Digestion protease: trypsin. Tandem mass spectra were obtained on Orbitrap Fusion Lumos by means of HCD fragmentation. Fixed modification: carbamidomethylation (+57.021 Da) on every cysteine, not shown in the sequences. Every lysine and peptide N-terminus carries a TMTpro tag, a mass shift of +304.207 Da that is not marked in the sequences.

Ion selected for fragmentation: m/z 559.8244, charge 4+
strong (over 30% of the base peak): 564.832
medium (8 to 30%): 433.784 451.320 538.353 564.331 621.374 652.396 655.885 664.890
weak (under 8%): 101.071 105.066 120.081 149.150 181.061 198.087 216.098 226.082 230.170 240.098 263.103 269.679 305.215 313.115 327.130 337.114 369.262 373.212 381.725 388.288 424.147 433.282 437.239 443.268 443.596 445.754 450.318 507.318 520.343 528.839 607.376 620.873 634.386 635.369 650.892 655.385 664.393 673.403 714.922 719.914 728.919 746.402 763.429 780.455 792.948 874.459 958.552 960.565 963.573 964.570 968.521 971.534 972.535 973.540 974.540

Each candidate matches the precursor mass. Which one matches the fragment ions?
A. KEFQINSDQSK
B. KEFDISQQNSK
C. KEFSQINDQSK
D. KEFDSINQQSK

The answer is B.

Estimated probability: 99%
Fragment ions: 564.83 b4++ | 621.37 b5++ | 538.35 y2+ | 451.32 y1+ | 664.89 b6++ | 652.40 y3+ | 655.89 b6-H2O++ | 433.78 b2++ | 507.32 b3++ | 728.92 b7++ | 635.37 y3-NH3+ | 763.43 y4-NH3+ | 101.07 Imm-Q | 305.22 intact tag | 369.26 b1++ | 216.10 internal-SQ | 719.91 b7-H2O++ | 381.73 y4-H2O++ | 780.46 y4+ | 120.08 Imm-F | 634.39 y3-H2O+ | 263.10 internal-FD | 520.34 y2-H2O+ | 198.09 internal-SQ-H2O | 792.95 b8++ | 445.75 y5-H2O++ | 269.68 y2++